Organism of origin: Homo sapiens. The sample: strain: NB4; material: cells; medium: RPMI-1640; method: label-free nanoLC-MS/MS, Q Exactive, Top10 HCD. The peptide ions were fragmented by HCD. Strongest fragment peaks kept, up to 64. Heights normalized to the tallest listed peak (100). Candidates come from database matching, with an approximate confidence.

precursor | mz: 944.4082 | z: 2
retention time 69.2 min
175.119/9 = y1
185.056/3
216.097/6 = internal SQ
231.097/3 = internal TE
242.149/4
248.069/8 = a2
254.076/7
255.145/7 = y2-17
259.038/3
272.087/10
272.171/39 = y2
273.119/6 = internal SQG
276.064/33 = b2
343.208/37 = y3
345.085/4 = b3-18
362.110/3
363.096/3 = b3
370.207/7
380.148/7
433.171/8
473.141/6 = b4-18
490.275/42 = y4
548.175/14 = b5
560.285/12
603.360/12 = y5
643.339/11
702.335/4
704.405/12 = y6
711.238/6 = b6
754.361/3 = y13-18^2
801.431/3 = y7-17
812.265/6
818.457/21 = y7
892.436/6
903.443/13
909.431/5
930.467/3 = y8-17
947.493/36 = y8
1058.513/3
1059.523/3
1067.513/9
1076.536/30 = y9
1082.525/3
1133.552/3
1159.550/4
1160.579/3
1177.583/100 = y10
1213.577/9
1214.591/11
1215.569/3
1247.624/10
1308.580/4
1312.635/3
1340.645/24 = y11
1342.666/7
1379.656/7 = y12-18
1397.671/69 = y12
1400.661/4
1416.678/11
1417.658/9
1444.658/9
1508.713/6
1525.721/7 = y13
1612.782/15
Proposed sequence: DC[+57.0215]SQGYTEENTIFAPR
How sure: high, 99%
Modifications: carbamidomethylation on C2; Calculated mass: 1886.8105 Da; Protein: Protein PBDC1 (PBDC1, Q9BVG4); Position in protein: 124-139; Species: Homo sapiens